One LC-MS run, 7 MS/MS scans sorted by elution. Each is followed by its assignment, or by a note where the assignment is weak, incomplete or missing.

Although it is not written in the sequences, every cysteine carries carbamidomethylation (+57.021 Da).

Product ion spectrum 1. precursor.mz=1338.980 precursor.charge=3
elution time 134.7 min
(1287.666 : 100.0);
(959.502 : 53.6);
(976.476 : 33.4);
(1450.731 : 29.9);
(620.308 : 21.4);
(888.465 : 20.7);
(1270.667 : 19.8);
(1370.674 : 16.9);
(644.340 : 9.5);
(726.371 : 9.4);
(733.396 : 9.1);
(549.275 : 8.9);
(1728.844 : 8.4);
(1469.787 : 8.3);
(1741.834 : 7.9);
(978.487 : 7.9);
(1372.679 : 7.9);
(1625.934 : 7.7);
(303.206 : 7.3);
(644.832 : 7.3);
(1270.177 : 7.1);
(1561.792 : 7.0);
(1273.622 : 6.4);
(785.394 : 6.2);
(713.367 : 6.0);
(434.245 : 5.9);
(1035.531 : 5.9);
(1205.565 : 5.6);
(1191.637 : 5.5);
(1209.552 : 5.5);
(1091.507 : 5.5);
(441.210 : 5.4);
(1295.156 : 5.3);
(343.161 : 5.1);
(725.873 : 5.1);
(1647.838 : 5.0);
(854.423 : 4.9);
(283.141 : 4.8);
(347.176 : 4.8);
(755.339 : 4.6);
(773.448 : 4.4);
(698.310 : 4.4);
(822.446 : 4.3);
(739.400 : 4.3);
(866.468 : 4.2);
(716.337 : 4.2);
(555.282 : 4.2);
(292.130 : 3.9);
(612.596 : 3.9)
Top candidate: FVIYHLDAPGQETGAENLSNDYQYPTINELADMVGK selected as M+2
How sure: fairly high, 85%
Share of listed intensity explained: 71% | Protein: Protein NDRG3 (NEMVEDRAFT_v1g247562, A7SUY2)
Ion assignments: 283.141 is internal PGQ; 292.130 is internal YQ; 303.206 is y3; 434.245 is y4; 549.275 is y5; 555.282 is internal PTINE; 620.308 is y6; 644.340 is y12^2+; 725.873 is y13^2+; 726.371 is y13^2+ iso1; 733.396 is y7; 773.448 is b6; 888.465 is b7; 959.502 is b8; 976.476 is y9; 978.487 is b18^2+; 1209.552 is b22-17^2+; 1287.666 is y12; 1370.674 is b12; 1450.731 is y13; 1561.792 is y14-17; 1728.844 is b16; 1741.834 is y15

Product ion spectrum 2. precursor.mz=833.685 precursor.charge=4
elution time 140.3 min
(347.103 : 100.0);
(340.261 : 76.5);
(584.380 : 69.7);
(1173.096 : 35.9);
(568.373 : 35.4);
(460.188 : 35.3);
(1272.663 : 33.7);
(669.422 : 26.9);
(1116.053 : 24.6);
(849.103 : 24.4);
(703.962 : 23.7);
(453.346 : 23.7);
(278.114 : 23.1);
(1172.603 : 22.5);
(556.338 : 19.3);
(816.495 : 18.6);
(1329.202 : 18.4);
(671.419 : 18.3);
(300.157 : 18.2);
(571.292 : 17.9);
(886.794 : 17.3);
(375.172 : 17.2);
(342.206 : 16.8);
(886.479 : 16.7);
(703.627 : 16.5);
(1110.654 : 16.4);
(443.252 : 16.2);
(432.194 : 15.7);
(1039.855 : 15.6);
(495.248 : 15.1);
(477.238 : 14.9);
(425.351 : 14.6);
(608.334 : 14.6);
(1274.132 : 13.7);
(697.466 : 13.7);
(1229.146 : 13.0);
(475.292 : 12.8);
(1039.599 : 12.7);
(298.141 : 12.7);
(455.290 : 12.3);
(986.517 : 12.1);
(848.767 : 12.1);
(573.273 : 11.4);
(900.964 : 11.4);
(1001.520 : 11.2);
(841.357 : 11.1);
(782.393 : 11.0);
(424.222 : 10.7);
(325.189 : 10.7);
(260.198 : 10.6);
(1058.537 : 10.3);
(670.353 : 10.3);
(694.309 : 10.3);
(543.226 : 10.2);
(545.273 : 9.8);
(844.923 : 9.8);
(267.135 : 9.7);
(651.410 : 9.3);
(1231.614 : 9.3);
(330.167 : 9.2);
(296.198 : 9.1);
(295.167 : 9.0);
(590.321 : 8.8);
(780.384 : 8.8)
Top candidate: TICGEILSLLDDSLIKNSQSEESKVFYNK selected as M+1
How sure: high, 99%
Share of listed intensity explained: 41% | Protein: 14-3-3 domain-containing protein (NEMVEDRAFT_v1g104509, A7S4S2)
Ion assignments: 300.157 is internal GEI; 342.206 is internal LLD; 347.103 is internal CGE; 375.172 is b3; 424.222 is y3; 432.194 is b4; 443.252 is y7^2+; 460.188 is internal ICGE; 543.226 is b5-18; 571.292 is y4; 670.353 is y5; 780.384 is y13^2+; 848.767 is y22^3+; 849.103 is y22^3+ iso1; 886.479 is b16^2+; 900.964 is y15^2+; 1058.537 is y18^2+; 1116.053 is y19^2+; 1172.603 is y20^2+; 1173.096 is y20^2+ iso1; 1229.146 is y21^2+; 1272.663 is y22^2+; 1329.202 is y23^2+

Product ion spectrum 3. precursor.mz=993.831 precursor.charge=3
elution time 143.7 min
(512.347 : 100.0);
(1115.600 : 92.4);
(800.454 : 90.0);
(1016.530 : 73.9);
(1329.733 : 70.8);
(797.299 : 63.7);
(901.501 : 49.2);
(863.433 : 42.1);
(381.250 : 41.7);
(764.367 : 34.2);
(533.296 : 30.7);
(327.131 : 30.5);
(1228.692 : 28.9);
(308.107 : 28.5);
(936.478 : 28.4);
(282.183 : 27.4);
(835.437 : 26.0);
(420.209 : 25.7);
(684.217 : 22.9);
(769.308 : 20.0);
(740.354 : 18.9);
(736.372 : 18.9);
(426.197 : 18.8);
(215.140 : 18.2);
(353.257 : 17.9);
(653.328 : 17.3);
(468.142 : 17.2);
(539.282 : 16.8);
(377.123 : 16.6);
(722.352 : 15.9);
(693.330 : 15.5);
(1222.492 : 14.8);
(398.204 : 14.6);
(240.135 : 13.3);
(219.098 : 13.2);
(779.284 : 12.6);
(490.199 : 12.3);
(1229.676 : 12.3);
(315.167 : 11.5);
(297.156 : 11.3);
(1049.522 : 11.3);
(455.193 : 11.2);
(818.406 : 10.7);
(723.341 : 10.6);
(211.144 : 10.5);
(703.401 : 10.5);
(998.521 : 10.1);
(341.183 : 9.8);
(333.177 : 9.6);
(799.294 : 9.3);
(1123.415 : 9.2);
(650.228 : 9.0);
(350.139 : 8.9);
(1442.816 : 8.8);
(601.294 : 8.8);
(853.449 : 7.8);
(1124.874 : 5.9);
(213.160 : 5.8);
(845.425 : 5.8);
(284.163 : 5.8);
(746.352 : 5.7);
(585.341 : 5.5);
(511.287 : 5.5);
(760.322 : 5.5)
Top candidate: FCCSELPNDVLNSITIVDTPGILSGEK selected as M+1
How sure: high, 98%
Share of listed intensity explained: 61% | Protein: Uncharacterized protein (NEMVEDRAFT_v1g158412, A7RGP8)
Ion assignments: 211.144 is internal LP; 213.160 is internal VL; 215.140 is internal IT; 308.107 is b2; 315.167 is y3-18; 327.131 is internal PND; 333.177 is y3; 381.250 is internal PGIL; 420.209 is y4; 426.197 is internal PNDV; 468.142 is b3; 490.199 is internal CSEL; 533.296 is y5; 539.282 is internal PNDVL; 653.328 is internal PNDVLN; 684.217 is b5; 703.401 is y7; 769.308 is a6; 779.284 is b6-18; 797.299 is b6; 800.454 is y8; 901.501 is y9; 998.521 is y10-18; 1016.530 is y10; 1115.600 is y11; 1123.415 is b9; 1222.492 is b10; 1228.692 is y12; 1329.733 is y13; 1442.816 is y14

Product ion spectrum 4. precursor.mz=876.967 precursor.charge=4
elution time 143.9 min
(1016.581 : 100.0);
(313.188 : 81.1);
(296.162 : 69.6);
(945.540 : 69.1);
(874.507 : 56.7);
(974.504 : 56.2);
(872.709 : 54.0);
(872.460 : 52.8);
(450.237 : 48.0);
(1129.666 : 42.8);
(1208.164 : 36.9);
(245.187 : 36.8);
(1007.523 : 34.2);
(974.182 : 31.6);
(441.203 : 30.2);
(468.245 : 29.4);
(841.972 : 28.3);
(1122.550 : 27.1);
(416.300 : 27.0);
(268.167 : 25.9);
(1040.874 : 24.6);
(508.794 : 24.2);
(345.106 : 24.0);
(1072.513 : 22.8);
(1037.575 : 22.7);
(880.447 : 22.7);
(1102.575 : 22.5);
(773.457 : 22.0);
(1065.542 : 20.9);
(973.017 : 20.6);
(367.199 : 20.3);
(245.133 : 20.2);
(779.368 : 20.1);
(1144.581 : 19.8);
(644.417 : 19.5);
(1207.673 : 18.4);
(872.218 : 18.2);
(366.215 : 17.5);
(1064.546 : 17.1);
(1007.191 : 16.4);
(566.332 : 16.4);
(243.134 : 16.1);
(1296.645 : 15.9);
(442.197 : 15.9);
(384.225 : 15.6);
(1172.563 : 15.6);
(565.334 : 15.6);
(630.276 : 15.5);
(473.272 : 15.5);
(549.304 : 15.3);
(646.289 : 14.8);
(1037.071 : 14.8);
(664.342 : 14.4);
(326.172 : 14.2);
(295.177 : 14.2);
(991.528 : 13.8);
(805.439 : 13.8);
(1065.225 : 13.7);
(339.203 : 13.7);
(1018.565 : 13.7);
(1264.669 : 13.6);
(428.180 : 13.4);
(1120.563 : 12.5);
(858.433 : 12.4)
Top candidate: QALATVNDYNPLMKDFPLDDLLAATELDKIR selected as M+1
How sure: high, 98%
Share of listed intensity explained: 72%
Ion assignments: 243.134 is internal EL; 245.133 is internal LM; 295.177 is b3-18; 296.162 is b3-17; 313.188 is b3; 326.172 is internal PLD; 366.215 is b4-18; 367.199 is b4-17; 384.225 is b4; 416.300 is y3; 441.203 is internal PLDD; 468.245 is b5-17; 473.272 is y8^2+; 508.794 is y9^2+; 565.334 is y10^2+; 566.332 is b6-18; 644.417 is y5; 773.457 is y6; 805.439 is y21^3+; 841.972 is y15^2+; 872.218 is prec-18^4+; 872.460 is prec-17^4+; 872.709 is prec-17^4+ iso1; 874.507 is y7; 945.540 is y8; 973.017 is y17^2+; 974.182 is y25^3+; 1007.191 is y26^3+; 1007.523 is b18-18^2+; 1016.581 is y9; 1037.071 is y18^2+; 1037.575 is y18^2+ iso1; 1040.874 is y27^3+; 1064.546 is y28^3+; 1072.513 is b10-18; 1102.575 is y19^2+; 1122.550 is b20-18^2+; 1129.666 is y10; 1207.673 is y21^2+; 1208.164 is y21^2+ iso1; 1264.669 is y22^2+

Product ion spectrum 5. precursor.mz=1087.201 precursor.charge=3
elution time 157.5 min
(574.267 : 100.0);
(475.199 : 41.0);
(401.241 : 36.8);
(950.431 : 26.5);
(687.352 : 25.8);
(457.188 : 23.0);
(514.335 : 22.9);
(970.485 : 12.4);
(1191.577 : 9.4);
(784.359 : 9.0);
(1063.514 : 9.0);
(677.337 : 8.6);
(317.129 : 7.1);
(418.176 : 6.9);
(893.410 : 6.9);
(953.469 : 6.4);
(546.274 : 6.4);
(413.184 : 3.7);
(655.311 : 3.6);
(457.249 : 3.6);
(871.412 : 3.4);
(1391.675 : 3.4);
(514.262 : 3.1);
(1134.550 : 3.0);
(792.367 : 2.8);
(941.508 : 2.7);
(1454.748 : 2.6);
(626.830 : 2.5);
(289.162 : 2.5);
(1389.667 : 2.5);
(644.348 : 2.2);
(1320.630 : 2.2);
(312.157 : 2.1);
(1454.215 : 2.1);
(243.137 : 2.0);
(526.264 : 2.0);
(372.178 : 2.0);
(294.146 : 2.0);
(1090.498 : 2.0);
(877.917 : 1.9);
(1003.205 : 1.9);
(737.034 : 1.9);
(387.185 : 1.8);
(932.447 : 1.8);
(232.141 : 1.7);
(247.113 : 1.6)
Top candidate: VLSEANQEVPEWLEEIAEGAIGTDYGPAGGR selected as M+2
How sure: fairly high, 90%
Share of listed intensity explained: 27% | Protein: RNA helicase (NEMVEDRAFT_v1g782, A7T8H9)
Ion assignments: 232.141 is y2; 289.162 is y3; 372.178 is internal LEE; 387.185 is internal IGTD; 413.184 is internal PEW; 457.249 is y5; 526.264 is internal PEWL; 655.311 is internal PEWLE; 677.337 is y7; 792.367 is y8; 871.412 is b8; 893.410 is y9; 950.431 is y10; 953.469 is b9-17; 970.485 is b9; 1063.514 is y11; 1134.550 is y12; 1191.577 is y13; 1320.630 is y14; 1391.675 is y15

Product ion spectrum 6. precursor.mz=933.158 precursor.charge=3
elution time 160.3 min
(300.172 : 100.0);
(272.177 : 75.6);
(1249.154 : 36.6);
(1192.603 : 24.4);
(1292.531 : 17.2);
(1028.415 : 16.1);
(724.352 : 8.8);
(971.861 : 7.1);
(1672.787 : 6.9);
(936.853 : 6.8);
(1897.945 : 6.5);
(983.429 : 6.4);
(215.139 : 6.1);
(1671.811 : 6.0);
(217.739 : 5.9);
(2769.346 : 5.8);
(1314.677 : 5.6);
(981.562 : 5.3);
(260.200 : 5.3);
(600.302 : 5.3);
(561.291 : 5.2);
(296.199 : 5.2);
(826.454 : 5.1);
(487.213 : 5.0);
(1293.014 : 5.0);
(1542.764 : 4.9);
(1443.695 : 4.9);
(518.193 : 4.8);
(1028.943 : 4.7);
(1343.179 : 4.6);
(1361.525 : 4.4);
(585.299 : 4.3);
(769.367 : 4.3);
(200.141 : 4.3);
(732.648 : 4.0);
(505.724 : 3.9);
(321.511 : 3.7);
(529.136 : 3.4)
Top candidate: LWLGDSNLLIEVEKDFTVYGDELK selected as M+1
How sure: fairly high, 90%
Share of listed intensity explained: 67% | Protein: Urease (NEMVEDRAFT_v1g98292, A7RYZ6)
Ion assignments: 260.200 is y2; 272.177 is a2; 300.172 is b2; 561.291 is y5; 585.299 is b5; 724.352 is y6; 769.367 is b7-17; 1192.603 is y21^2+; 1249.154 is y22^2+; 1314.677 is y11; 1443.695 is y12; 1542.764 is y13; 1671.811 is y14; 1897.945 is y16

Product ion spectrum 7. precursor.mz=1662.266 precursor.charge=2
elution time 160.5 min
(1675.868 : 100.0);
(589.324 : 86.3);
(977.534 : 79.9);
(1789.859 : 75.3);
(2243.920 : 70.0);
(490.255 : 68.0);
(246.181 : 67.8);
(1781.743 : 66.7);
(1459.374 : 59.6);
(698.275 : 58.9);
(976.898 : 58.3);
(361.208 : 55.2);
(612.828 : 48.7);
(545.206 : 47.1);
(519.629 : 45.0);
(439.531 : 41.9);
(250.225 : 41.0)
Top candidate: DNWEGITDWTDAENPTEASNVLQFVEDVK selected as M+1
How sure: medium, 75%
Alternatives: DNWEGITDWTDAEN[+0.9840]PTEASNVLQFVEDVK (very low, 15%)
Protein: Peroxisomal multifunctional enzyme type 2 (NEMVEDRAFT_v1g217427, A7STV7)
Ion assignments, taking the likeliest candidate: 246.181 is y2; 361.208 is y3; 490.255 is y4; 545.206 is b4; 589.324 is y5; 698.275 is b6-17; 977.534 is y8; 1675.868 is y15

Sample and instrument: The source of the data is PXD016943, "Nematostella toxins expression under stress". The sample originates from Nematostella vectensis. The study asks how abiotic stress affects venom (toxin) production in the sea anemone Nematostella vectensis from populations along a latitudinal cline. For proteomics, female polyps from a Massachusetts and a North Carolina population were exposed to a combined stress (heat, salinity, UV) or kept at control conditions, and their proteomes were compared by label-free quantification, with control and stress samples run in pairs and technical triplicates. Conditions of this sample: material: whole polyps (3 females pooled); strain: North Carolina population; treatment: control (20 °C, normal conditions). Protease: trypsin. The measurements used Q Exactive as the mass spectrometer and HCD for fragmentation.